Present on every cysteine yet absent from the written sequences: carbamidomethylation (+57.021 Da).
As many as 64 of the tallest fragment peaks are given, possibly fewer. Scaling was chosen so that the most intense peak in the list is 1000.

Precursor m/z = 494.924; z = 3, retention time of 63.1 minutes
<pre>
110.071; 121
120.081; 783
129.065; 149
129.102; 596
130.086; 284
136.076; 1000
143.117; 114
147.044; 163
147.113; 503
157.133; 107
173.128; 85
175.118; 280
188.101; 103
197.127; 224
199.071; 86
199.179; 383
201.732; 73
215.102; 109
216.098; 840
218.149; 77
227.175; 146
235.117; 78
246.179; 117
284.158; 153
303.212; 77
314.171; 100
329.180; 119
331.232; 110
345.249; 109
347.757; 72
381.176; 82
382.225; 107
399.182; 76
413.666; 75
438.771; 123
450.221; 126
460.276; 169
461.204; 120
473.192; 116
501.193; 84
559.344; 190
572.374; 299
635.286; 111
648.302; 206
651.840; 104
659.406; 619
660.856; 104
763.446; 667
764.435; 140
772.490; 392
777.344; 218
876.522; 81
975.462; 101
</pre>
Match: YQRAEEFVDVVK, probability 99%
Modifications: none | Elemental formula: C67H103N17O21 | Share of listed intensity explained: 39% | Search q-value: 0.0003 | Source protein: Monooxygenase (BATR1942_20545, A0ABM5M4U0) | Residues whose order the peaks leave open: Y1-E5
Annotated peaks: y1 (147.113), y2 (246.179), y3 (345.249), y3^2 (173.128), y4 (460.276), y5 (559.344), b5 (648.302), b6 (777.344), y1-18 (129.102), y1-17 (130.086), y11-17^2 (651.840), int VDV (314.171), imm F (120.081), imm Y (136.076)

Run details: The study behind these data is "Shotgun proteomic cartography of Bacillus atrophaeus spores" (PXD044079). Source species: Bacillus atrophaeus ATCC 9372. Sample conditions: strain: ATCC 9372; material: spores; extract: SDS-PAGE single band, trypsin digest. Proteolytic enzyme: trypsin. MS/MS acquired on Q Exactive HF.